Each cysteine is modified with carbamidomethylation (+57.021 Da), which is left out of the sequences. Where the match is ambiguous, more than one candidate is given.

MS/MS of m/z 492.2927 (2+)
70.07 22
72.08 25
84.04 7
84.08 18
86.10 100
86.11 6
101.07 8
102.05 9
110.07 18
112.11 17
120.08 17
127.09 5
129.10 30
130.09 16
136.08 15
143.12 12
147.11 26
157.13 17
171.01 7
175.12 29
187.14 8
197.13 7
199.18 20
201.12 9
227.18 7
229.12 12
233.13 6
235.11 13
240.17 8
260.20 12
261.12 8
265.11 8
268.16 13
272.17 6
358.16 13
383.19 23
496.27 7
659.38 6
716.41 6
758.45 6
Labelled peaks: 147.11 y1, 260.20 y2, 716.41 y6, 268.16 b2, 383.19 b3, 496.27 b4, 129.10 y1-H2O, 130.09 y1-NH3, 112.11 a1, 240.17 a2, 201.12 internal DI-CO, 229.12 internal DI, 358.16 internal DIE, 72.08 immonium V, 84.04 immonium E-H2O, 84.08 immonium K-NH3, 86.10 immonium L/I, 101.07 immonium Q, 102.05 immonium E
Peptide: [+26.0157]-IQDIEVLK (90%)
Calculated monoisotopic mass: 982.5699 Da
Precursor mass error: +1.0 ppm
Matched intensity: 60%
Backbone bonds with an ion: 5 of 7
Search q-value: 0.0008
From protein: Leucine-rich glioma-inactivated protein 1 (Lgi1, Q9JIA1)
Residues: 321-328
Precursor neutral mass: 982.571 Da

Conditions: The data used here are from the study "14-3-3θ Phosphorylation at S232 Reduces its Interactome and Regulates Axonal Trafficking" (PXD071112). Species: Mus musculus. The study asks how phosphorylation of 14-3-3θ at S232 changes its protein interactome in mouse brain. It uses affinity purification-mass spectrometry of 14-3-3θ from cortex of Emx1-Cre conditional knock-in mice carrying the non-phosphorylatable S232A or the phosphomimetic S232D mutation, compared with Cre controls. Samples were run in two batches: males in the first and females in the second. The peptides come from proteins digested with trypsin. Setup: LTQ Orbitrap Velos, HCD.